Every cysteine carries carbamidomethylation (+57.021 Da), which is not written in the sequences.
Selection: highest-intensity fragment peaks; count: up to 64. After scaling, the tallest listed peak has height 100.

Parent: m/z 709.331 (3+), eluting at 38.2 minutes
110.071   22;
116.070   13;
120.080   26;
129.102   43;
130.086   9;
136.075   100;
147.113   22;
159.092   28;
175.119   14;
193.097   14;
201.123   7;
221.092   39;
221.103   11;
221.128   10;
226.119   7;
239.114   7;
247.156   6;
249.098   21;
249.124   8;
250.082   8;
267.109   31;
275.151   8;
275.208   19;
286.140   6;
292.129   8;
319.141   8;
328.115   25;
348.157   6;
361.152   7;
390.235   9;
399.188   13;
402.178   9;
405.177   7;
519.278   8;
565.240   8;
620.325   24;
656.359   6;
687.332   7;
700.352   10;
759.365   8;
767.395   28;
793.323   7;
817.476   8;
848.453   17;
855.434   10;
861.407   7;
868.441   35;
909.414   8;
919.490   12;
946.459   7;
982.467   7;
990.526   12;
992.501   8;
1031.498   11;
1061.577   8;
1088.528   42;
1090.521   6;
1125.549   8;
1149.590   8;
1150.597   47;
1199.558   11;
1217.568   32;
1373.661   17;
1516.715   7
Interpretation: YGANGFE(me)GVEGYTFTEDKK [90%]
Formula: C96H136N22O33 | Monoisotopic mass: 2124.9640 Da | Cleavages seen: 14 of 18 | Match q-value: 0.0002 | Observed mass: 2124.971 Da | Stretches of unproven order: Y1-G2, N4-F6, G8-V9
Marked peaks:
110.071   22 "none";
116.070   13 "none";
120.080   26 "immonium F";
129.102   43 "y1-18";
130.086   9 "y1-17";
136.075   100 "immonium Y";
147.113   22 "y1";
159.092   28 "none";
175.119   14 "none";
193.097   14 "a2";
201.123   7 "none";
221.092   39 "b2";
221.103   11 "none";
221.128   10 "int. TF-28";
226.119   7 "none";
239.114   7 "none";
247.156   6 "none";
249.098   21 "none";
249.124   8 "int. TF";
250.082   8 "none";
267.109   31 "none";
275.151   8 "none";
275.208   19 "y2";
286.140   6 "int. GVE";
292.129   8 "b3";
319.141   8 "int. NGF";
328.115   25 "none";
348.157   6 "int. GFE(me)";
361.152   7 "none";
390.235   9 "y3";
399.188   13 "none";
402.178   9 "none";
405.177   7 "int. GFE(me)G";
519.278   8 "y4";
565.240   8 "none";
620.325   24 "y5";
656.359   6 "none";
687.332   7 "y12^2";
700.352   10 "none";
759.365   8 "none";
767.395   28 "y6";
793.323   7 "b8-17";
817.476   8 "none";
848.453   17 "none";
855.434   10 "none";
861.407   7 "none";
868.441   35 "y7";
909.414   8 "b9";
919.490   12 "none";
946.459   7 "none";
982.467   7 "none";
990.526   12 "none";
992.501   8 "none";
1031.498   11 "y8";
1061.577   8 "none";
1088.528   42 "y9";
1090.521   6 "none";
1125.549   8 "none";
1149.590   8 "none";
1150.597   47 "none";
1199.558   11 "y10-18";
1217.568   32 "y10";
1373.661   17 "y12";
1516.715   7 "y13"

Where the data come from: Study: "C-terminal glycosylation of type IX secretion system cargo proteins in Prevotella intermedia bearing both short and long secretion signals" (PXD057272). Material from Prevotella intermedia ATCC 25611 = DSM 20706 was analysed. Sample details: strain: ATCC 25611; medium: brain-heart infusion and tryptic soy broth with hemin, vitamin K and cysteine; time: 24 h growth. The proteins underwent trypsin digestion. Analysis was carried out on Orbitrap Fusion Lumos.